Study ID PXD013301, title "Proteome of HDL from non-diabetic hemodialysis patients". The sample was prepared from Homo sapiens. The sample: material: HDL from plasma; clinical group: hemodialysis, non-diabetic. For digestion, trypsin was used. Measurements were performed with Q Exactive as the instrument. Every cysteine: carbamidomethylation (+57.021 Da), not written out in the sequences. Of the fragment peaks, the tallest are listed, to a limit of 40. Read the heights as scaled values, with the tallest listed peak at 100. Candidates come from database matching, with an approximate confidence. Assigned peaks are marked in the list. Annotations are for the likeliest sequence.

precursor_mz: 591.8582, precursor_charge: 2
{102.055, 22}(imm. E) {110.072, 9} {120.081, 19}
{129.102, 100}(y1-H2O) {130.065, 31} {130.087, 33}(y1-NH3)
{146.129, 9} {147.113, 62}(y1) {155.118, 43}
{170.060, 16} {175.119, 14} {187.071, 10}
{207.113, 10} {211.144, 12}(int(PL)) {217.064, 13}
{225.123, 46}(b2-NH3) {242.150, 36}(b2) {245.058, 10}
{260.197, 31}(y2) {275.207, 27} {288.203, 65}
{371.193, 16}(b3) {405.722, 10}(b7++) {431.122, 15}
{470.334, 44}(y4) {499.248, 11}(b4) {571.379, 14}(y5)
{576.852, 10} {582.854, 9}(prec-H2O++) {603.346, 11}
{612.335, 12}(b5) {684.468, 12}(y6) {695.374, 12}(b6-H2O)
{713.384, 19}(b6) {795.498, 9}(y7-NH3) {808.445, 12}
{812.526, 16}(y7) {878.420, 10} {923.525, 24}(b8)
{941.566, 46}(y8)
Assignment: [Delta:H(2)C(2)]-SKEQLTPLIK
Match probability: 80%